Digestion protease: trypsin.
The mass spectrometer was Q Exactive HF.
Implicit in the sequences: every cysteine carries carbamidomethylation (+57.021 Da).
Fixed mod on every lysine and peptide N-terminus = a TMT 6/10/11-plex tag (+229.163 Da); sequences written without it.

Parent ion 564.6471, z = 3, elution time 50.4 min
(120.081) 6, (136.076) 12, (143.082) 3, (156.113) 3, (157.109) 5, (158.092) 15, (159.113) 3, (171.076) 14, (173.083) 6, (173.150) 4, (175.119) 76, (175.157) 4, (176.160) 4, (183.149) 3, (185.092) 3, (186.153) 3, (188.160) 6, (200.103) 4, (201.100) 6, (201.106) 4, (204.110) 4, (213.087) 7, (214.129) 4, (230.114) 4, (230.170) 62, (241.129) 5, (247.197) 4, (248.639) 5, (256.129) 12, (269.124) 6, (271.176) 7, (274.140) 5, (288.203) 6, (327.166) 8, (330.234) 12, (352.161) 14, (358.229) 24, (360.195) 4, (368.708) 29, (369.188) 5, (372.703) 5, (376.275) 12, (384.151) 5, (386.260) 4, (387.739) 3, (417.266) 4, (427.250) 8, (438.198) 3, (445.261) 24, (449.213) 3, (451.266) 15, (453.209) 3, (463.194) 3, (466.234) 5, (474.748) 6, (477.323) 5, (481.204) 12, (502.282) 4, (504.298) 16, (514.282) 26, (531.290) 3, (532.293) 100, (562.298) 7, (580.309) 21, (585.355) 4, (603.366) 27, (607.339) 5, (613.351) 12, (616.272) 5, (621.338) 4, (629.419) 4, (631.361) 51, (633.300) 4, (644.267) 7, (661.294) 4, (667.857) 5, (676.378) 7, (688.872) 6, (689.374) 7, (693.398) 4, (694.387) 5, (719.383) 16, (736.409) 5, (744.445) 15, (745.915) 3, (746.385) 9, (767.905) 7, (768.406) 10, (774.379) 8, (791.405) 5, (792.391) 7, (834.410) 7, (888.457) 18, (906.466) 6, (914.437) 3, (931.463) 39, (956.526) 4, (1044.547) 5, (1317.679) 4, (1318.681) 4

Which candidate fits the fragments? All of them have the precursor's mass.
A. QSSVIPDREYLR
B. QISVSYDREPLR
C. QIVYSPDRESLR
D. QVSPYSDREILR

Best fit: A

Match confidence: very high, 99%
Peak assignments: 532.293 (b3+), 175.119 (y1+), 230.170 (cleaved tag), 631.361 (b4+), 931.463 (y7-NH3+), 368.708 (y5++), 603.366 (a4+), 514.282 (b3-H2O+), 445.261 (b2+), 358.229 (b1+), 580.309 (y4+), 719.383 (y5-NH3+), 504.298 (a3+), 451.266 (y3+), 158.092 (y1-NH3+), 744.445 (b5+), 136.076 (Imm-Y), 613.351 (b4-H2O+), 256.129 (internal-SSV-H2O), 330.234 (a1+), 774.379 (internal-PDREYL), 427.250 (b2-H2O+), 562.298 (y4-H2O+), 213.087 (internal-PD), 834.410 (y6-NH3+), 271.176 (y2-NH3+), 288.203 (y2+), 474.748 (y7++), 157.109 (y1-H2O+), 1044.547 (y8-NH3+), 369.188 (internal-PDR), 736.409 (y5+), 274.140 (internal-SSV), 466.234 (y7-NH3++), 667.857 (y11++), 621.338 (b9++), 360.195 (y5-NH3++), 1318.681 (y11-NH3+ M+1), 661.294 (internal-PDREY), 1317.679 (y11-NH3+), 417.266 (a2+), 956.526 (b7+), 531.290 (y8++), 185.092 (internal-PD-CO), 449.213 (internal-REY)